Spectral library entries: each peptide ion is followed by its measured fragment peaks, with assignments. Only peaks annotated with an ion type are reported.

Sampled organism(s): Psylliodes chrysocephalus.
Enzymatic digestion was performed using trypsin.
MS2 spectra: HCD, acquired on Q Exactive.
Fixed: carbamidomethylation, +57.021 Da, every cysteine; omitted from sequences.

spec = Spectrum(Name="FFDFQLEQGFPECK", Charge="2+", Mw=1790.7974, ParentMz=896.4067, mzs=np.array([129.102, 130.086, 147.113, 267.149, 295.144, 307.143, 387.135, 391.160, 410.171, 504.244, 533.239, 538.227, 680.311, 737.329, 848.360, 865.390, 994.429, 1107.514, 1218.535, 1235.577, 1382.650, 1383.656, 1497.677]), intensities=np.array([37, 8, 14, 41, 19, 30, 8, 17, 46, 11, 100, 8, 10, 26, 12, 9, 22, 26, 8, 8, 8, 11, 11]), assignment=["y1-H2O", "y1-NH3", "y1", "a2", "b2", "y2", "internal PEC", "internal DFQ", "b3", "internal DFQL", "y4", "internal FDFQ", "y5", "y6", "y7-NH3", "y7", "y8", "y9", "y10-NH3", "y10", "y11", "y11 isotope", "y12"])
Match confidence: 99%

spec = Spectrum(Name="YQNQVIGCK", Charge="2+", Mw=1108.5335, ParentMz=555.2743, mzs=np.array([84.082, 86.097, 101.071, 129.102, 130.087, 133.043, 136.076, 147.113, 228.134, 243.108, 264.135, 274.122, 275.101, 292.129, 307.143, 342.176, 364.165, 406.173, 455.257, 473.739, 477.249, 534.228, 546.761, 576.318, 616.270, 633.303, 687.347, 704.374, 801.381, 818.419, 929.449, 946.472]), intensities=np.array([7, 28, 4, 14, 6, 4, 100, 14, 3, 10, 2, 2, 12, 29, 6, 9, 37, 4, 2, 2, 25, 3, 5, 12, 4, 6, 4, 5, 5, 39, 10, 5]), assignment=["immonium K-NH3", "immonium L/I", "immonium Q", "y1-H2O", "y1-NH3", "immonium C(cam)", "immonium Y", "y1", "internal QV", "internal QN", "a2", "b2-H2O", "b2-NH3", "b2", "y2", "internal NQV", "y3", "b3", "internal NQVI", "y8++", "y4", "b4", "precursor-NH3++", "y5", "b5-NH3", "b5", "y6-NH3", "y6", "y7-NH3", "y7", "y8-NH3", "y8"])
Match confidence: 99%

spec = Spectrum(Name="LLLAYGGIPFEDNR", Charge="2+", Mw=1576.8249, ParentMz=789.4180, mzs=np.array([120.081, 136.076, 143.118, 171.113, 175.120, 185.128, 199.181, 227.175, 289.163, 298.212, 340.260, 348.193, 411.296, 688.406, 777.352, 947.457, 1004.479, 1167.544, 1238.579, 1351.664]), intensities=np.array([36, 36, 12, 8, 18, 9, 48, 80, 32, 17, 39, 14, 13, 9, 100, 22, 75, 58, 42, 14]), assignment=["immonium F", "immonium Y", "internal GI-CO", "internal GI", "y1", "internal LA", "a2", "b2", "y2", "internal LLA", "b3", "internal LAY", "b4", "b7", "y6", "y8", "y9", "y10", "y11", "y12"])
Match confidence: 99%

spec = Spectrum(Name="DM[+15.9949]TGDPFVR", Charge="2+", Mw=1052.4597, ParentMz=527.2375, mzs=np.array([88.040, 104.053, 120.081, 175.119, 199.071, 259.658, 263.069, 274.187, 300.121, 344.199, 346.108, 364.118, 387.201, 421.253, 460.717, 472.166, 495.239, 501.283, 518.159, 518.308, 633.337, 690.357, 773.392, 791.404]), intensities=np.array([3, 9, 4, 22, 13, 8, 38, 3, 5, 6, 2, 5, 7, 4, 4, 3, 9, 3, 3, 100, 7, 19, 6, 32]), assignment=["a1", "immonium M", "immonium F", "y1", "b2-CH4SO", "y4++", "b2", "y2", "b3-CH4SO", "internal PFV", "b3-H2O", "b3", "y7-H2O++", "y3", "y8-H2O++", "b5-CH4SO", "precursor-CH4SO++", "y4-NH3", "b5-H2O", "y4", "y5", "y6", "y7-H2O", "y7"])
Match confidence: 99%

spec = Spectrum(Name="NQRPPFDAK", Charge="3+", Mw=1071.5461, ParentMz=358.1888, mzs=np.array([84.081, 87.056, 120.081, 129.103, 130.086, 147.112, 218.150, 333.176, 337.680, 415.726, 471.249, 480.250, 577.289]), intensities=np.array([56, 30, 13, 95, 17, 52, 100, 85, 53, 22, 14, 24, 46]), assignment=["immonium K-NH3", "a1", "immonium F", "y1-H2O", "y1-NH3", "y1", "y2", "y3", "y6++", "y7++", "y8-NH3++", "y4", "y5"])
Match confidence: 99%